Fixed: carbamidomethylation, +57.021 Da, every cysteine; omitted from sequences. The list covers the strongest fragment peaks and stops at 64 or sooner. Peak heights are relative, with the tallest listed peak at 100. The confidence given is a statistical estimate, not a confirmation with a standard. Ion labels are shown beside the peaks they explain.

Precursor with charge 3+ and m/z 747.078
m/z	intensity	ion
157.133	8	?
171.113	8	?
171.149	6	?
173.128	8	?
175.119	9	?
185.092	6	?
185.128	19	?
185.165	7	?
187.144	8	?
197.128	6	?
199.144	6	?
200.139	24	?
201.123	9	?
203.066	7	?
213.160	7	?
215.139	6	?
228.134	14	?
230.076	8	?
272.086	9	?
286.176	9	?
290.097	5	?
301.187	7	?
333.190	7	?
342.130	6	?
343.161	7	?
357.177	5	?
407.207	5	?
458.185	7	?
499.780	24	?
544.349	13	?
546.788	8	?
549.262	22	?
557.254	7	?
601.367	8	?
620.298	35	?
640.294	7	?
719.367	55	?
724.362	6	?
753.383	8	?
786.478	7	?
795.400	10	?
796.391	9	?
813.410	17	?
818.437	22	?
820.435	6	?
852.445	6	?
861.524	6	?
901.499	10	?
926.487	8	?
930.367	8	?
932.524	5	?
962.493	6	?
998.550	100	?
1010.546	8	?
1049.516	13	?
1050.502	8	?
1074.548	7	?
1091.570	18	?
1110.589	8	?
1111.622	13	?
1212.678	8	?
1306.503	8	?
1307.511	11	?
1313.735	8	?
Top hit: no reliable match
Measured neutral mass: 2238.212 Da

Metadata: The sample under study is from Nicotiana benthamiana. The sample: material: leaf; treatment: biotin labelling; extract: streptavidin enrichment of biotinylated proteins. Protein digestion was performed with trypsin. MS instrument: Q Exactive | fragmentation: HCD.